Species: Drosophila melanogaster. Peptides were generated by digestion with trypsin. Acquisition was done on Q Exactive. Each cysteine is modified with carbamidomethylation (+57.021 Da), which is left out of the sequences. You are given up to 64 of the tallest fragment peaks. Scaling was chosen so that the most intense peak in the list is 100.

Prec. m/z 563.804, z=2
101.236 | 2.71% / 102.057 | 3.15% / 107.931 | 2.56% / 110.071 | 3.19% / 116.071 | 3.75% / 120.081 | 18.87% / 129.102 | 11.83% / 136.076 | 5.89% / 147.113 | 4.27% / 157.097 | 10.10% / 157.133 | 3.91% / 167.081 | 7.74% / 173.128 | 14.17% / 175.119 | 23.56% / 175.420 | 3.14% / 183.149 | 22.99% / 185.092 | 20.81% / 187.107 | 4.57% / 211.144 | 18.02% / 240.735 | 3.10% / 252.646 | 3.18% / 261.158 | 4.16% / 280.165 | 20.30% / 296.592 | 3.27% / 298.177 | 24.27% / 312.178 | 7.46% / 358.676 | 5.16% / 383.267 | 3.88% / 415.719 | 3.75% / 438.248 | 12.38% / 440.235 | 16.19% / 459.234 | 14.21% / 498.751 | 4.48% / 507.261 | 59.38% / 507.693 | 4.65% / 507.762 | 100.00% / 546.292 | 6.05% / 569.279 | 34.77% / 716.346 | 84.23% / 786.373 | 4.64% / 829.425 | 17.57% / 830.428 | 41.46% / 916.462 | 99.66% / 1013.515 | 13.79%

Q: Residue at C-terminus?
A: R = arginine.

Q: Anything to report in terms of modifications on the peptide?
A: No reportable modification.

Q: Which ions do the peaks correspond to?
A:
y7: 916.462
y5: 716.346
y8 2+: 507.261
y4: 569.279
b3: 298.177
y1: 175.119
a2: 183.149
PS internal: 185.092
b3-H2O: 280.165
F immonium: 120.081
b2: 211.144
y6: 829.425
y3: 440.235
y8: 1013.515
PS-CO internal: 157.097
PS-H2O internal: 167.081
y2: 312.178
y5 2+: 358.676
y8-NH3 2+: 498.751
IF internal: 261.158
H immonium: 110.071

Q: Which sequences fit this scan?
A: LPSIFEQHR
P(correct): 0.99

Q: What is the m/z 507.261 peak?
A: The peak at m/z 507.261 comes from y8 2+, that is, the last 8 residues (PSIFEQHR), charge 2+.

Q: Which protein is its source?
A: Dynein axonemal heavy chain 7 (Dhc36C, A0A6H2EJG3), residues 652 to 660.